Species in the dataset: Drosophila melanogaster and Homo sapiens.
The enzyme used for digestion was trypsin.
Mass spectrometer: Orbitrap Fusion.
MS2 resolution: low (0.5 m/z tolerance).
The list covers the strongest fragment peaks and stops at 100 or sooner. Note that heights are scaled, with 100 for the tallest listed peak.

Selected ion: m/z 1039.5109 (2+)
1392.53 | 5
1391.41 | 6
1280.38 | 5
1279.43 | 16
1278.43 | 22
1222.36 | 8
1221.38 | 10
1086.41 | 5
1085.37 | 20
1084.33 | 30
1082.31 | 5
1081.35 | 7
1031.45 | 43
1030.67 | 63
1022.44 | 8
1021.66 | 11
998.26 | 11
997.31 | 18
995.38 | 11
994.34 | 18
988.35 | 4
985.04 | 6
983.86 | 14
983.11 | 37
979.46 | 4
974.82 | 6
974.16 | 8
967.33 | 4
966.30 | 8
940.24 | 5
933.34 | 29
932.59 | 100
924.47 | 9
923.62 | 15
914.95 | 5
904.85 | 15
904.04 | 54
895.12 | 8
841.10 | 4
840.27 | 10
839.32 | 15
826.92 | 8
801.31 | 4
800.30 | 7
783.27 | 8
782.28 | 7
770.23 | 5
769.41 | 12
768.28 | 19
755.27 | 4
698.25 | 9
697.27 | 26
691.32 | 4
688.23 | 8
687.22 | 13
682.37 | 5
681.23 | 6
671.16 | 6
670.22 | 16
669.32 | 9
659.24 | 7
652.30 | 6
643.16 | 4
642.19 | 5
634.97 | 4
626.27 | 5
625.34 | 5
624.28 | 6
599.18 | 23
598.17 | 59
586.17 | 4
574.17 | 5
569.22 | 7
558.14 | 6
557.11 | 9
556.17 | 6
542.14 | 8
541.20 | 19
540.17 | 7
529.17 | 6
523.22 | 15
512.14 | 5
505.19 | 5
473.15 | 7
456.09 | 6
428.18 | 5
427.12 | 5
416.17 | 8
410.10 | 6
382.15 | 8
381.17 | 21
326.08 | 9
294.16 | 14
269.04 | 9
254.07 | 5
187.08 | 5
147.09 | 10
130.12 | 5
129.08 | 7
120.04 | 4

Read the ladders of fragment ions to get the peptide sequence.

The 2+ precursor at m/z 1039.5109 corresponds to a neutral mass of 2077.007 Da.

y ladder (C-terminus first), start = water + proton (19.018):
y1 147.09: +128.07 = K/Q
y2 294.16: +147.07 = F
y3 381.17: +87.01 = S
y4 541.20: +160.03 = C(+57.02)
y5 598.17: +56.97 = G
y6 697.27: +99.10 = V
y7 768.28: +71.01 = A
y9 940.24: +171.96 = a gap (could be A + T, or D + G, in either order)
y10 997.31: +57.07 = G
y11 1084.33: +87.02 = S
y12 1221.38: +137.05 = H
y13 1278.43: +57.05 = G
What is left from the last y ion to MH+: 799.58 = an unresolved gap

b ions, from the N-terminus, starting at a proton (1.007):
b? 540.17: +539.16 = an unresolved gap
b? 687.22: +147.05 = F
b? 800.30: +113.08 = L/I
b? 994.34: +194.04 = a gap (could be G + H, or P + P, in either order)
b? 1081.35: +87.01 = S

Result: [539.16]FLGHSG[171.96]AVGC[+57.0215]SF(K/Q), incomplete where a mass is shown. Leu and Ile weigh the same, so both are written L.

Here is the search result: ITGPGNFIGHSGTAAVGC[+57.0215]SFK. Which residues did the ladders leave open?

ITGPGN weighs 539.270, for the gap of 539.16.
TA weighs 172.085, for the gap of 171.96.
Peptide mass: 2077.005 Da (calculated).

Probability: 0.99
Peaks accounted for:
mz,ion
120.04,F immonium
129.08,y1-H2O
147.09,y1
187.08,a2
254.07,b3-H2O
294.16,y2
381.17,y3
512.14,a6
523.22,b6-NH3 or y4-H2O
540.17,b6
541.20,y4
542.14,y4 iso1
598.17,y5
599.18,y5 iso1
659.24,a7
669.32,b7-H2O
670.22,b7-NH3
671.16,b7-NH3 iso1
687.22,b7
688.23,b7 iso1
697.27,y6
698.25,y6 iso1
768.28,y7
769.41,y7 iso1
782.28,b8-H2O
783.27,b8-NH3
800.30,b8
801.31,b8 iso1
826.92,y16 2+
839.32,y8 or b9-H2O
904.04,y18 2+
932.59,y19 2+
940.24,y9
979.46,y10-H2O
983.11,y20 2+
994.34,b10
995.38,b10 iso1
997.31,y10
998.26,y10 iso1
1030.67,prec-H2O 2+
1081.35,b11
1082.31,b11 iso1
1084.33,y11
1085.37,y11 iso1
1221.38,y12
1222.36,y12 iso1
1278.43,y13
1279.43,y13 iso1